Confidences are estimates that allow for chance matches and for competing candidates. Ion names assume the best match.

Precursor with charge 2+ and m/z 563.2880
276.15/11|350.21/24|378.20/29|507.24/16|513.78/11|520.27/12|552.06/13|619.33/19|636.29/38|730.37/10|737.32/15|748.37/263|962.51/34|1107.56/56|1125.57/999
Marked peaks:
y2	276.15
a2	350.21
b2	378.20
b3	507.24
y5	619.33
b4	636.29
y6-H2O	730.37
b5	737.32
y6	748.37
y7	962.51
precursor	1125.57
Proposed peptides:
1) YK(+86.04)EETIEK | 0.90
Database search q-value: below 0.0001; Measured neutral mass: 1124.561 Da

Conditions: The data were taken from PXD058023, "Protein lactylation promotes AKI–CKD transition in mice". Origin (species): Mus musculus. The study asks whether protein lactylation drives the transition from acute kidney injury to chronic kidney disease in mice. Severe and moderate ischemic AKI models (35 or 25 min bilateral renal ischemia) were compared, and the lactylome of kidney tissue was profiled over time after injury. Conditions of this sample: material: kidney. Proteins were cut into peptides with trypsin. Measurements were performed with timsTOF Pro as the instrument. The peak lists were processed by MaxQuant, which moves fragments of known charge to their 1+ m/z.